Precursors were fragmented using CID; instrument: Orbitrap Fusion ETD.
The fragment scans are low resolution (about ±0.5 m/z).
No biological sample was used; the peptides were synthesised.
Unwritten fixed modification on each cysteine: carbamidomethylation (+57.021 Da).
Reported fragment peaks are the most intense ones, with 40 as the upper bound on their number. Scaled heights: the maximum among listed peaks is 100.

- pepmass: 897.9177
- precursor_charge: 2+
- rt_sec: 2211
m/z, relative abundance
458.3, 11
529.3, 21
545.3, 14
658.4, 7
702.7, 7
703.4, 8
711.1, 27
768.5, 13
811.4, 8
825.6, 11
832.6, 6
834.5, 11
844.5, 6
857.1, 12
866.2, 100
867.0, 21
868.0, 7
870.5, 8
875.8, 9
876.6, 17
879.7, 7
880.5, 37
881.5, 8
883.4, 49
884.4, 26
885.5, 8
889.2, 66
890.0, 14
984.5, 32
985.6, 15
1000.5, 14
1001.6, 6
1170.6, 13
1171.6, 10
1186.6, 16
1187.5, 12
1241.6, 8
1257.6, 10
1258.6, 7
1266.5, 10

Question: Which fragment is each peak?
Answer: {"889.2": "p-H2O^2", "883.4": "y7", "984.5": "y8", "884.4": "y7 M+1", "529.3": "y4", "985.6": "y8 M+1", "1170.6": "y9", "458.3": "y3", "1266.5": "b10", "1171.6": "y9 M+1", "811.4": "b6", "1241.6": "y10", "702.7": "y11^2", "658.4": "y5"}

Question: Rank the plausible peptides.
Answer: M[Oxidation]QDYAWTPKEAPWR
Conf.: very likely
Next best: MQDYAW[Oxidation]TPKEAPWR - long shot
Same sequence; the site is what is uncertain.

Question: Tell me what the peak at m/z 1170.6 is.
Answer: You are looking at y9 at m/z 1170.6, which corresponds to the last 9 residues (WTPKEAPWR), charge 1+.

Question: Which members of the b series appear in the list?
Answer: b6 and b10.

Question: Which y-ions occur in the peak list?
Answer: y3, y4, y5, y7, y8, y9, y10 and y11.